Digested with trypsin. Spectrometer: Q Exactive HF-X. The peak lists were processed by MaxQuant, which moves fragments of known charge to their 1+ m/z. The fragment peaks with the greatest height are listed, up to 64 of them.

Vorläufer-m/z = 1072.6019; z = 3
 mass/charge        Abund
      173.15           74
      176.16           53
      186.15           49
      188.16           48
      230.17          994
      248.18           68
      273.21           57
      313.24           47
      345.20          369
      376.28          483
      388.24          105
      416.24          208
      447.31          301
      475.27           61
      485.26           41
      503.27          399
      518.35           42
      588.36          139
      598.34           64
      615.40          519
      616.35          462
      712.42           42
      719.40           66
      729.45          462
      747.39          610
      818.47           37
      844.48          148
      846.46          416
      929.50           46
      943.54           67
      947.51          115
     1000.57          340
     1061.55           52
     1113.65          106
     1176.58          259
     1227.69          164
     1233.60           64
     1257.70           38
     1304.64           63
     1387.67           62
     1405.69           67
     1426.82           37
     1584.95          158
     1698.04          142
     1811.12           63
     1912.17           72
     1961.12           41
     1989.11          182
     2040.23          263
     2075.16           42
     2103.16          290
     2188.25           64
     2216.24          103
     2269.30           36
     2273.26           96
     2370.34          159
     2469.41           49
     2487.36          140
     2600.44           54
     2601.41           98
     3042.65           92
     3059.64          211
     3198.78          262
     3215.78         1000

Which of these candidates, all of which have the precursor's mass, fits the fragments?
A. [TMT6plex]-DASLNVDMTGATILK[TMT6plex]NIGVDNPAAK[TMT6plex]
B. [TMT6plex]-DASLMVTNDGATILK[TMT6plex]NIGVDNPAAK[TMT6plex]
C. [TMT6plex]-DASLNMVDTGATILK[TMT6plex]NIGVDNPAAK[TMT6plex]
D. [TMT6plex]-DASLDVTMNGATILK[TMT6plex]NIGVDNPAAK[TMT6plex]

The answer is [TMT6plex]-DASLMVTNDGATILK[TMT6plex]NIGVDNPAAK[TMT6plex], option B.

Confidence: high, 99%
Annotated peaks: 230.17 = intact tag, 345.20 = b1+, 376.28 = y1+, 388.24 = a2+, 416.24 = b2+, 447.31 = y2+, 475.27 = a3+, 485.26 = b3-H2O+, 503.27 = b3+, 518.35 = y3+, 588.36 = a4+, 598.34 = b4-H2O+, 615.40 = y4+, 616.35 = b4+, 712.42 = y5-NH3+, 719.40 = a5+, 729.45 = y5+, 747.39 = b5+, 818.47 = a6+, 844.48 = y6+, 846.46 = b6+, 929.50 = b7-H2O+, 943.54 = y7+, 947.51 = b7+, 1000.57 = y8+, 1061.55 = b8+, 1113.65 = y9+, 1176.58 = b9+, 1227.69 = y10+, 1233.60 = b10+, 1304.64 = b11+, 1387.67 = b12-H2O+, 1405.69 = b12+, 1584.95 = y11+, 1698.04 = y12+, 1811.12 = y13+, 1912.17 = y14+, 1961.12 = a15+, 1989.11 = b15+, 2040.23 = y16+, 2075.16 = a16+, 2103.16 = b16+, 2188.25 = a17+, 2216.24 = b17+, 2269.30 = y18+, 2273.26 = b18+, 2370.34 = y19+, 2469.41 = y20+, 2487.36 = b20+, 2600.44 = y21+, 2601.41 = b21+, 3215.78 = prec+